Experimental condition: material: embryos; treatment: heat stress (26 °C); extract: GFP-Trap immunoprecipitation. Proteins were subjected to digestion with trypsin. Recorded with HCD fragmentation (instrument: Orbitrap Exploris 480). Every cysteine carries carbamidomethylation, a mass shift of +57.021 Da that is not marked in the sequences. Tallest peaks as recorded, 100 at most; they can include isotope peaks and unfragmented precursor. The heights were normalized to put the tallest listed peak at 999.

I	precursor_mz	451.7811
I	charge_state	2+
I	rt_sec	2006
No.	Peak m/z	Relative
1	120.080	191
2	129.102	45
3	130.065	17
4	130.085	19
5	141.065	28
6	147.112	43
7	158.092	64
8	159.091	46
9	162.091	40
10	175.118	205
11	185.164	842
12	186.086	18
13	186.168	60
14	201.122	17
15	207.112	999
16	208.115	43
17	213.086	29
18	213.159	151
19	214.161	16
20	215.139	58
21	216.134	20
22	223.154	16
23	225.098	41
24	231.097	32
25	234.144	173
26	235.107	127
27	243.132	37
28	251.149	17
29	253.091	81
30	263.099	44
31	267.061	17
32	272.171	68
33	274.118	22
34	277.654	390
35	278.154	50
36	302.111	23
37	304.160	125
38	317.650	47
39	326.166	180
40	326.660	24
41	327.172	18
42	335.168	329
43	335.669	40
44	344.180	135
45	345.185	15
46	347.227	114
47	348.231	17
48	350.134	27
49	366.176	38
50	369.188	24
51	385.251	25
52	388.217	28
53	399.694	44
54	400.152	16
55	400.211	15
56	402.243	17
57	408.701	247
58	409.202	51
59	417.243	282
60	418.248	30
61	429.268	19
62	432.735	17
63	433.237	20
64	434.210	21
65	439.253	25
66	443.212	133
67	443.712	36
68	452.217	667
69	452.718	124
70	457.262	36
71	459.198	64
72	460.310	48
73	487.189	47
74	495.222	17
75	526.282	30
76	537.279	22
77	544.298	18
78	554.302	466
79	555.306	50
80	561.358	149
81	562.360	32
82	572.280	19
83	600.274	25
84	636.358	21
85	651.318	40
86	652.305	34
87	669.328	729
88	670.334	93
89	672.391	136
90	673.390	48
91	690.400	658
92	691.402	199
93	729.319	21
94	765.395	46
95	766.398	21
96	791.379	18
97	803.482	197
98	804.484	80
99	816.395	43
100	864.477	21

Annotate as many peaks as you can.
{"129.10": "y(1)-H2O", "130.09": "y(1)-NH3", "147.11": "y(1)", "185.16": "a(2)", "186.17": "a(2) iso1", "213.16": "b(2)", "214.16": "b(2) iso1", "216.13": "y(2)-H2O", "234.14": "y(2)", "344.18": "int IET", "345.19": "int IET iso1", "347.23": "y(3)", "348.23": "y(3) iso1", "402.24": "y(7) 2+", "457.26": "int IETL", "460.31": "y(4)", "561.36": "y(5)", "562.36": "y(5) iso1", "672.39": "y(6)-H2O", "673.39": "y(6)-H2O iso1", "690.40": "y(6)", "691.40": "y(6) iso1", "803.48": "y(7)", "804.48": "y(7) iso1"}

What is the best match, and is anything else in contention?
- VIETLLSK, probability 0.99

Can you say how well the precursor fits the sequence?
Calculation gives m/z 451.7815, hence an error of -0.9 ppm.

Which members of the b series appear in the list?
b2.